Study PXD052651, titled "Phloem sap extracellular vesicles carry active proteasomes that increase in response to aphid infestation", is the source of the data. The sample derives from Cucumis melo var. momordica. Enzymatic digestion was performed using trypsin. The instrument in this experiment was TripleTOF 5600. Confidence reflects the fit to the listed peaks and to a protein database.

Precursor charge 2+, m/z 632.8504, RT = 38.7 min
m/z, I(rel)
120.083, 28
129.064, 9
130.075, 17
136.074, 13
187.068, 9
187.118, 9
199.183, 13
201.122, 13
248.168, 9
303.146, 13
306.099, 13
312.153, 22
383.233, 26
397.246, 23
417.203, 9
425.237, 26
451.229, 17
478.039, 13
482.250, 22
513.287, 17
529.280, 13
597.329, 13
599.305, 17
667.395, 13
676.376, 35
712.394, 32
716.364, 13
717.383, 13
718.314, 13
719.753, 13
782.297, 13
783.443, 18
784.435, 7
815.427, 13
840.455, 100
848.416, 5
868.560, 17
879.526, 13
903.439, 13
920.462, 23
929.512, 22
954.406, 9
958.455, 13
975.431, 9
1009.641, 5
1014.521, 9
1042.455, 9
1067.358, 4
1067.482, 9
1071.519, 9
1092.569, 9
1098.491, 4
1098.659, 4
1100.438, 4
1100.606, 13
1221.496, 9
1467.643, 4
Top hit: (pyro)-QSLLGALTDHVK
Confidence: firm, 99%
Molecular formula: C56H93N15O18 | Precursor error: +3.1 ppm | Intensity explained: 31% | Bond coverage: 6 of 11 | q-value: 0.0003 | Species: Cucumis melo | Measured neutral mass: 1263.686 Da | Residues whose order the peaks leave open: Q1-L3, T8-D9, H10-K12
Annotation: 312.153 -> b3, 383.233 -> y3, 425.237 -> b4, 482.250 -> b5, 599.305 -> y5, 712.394 -> y6, 783.443 -> y7, 840.455 -> y8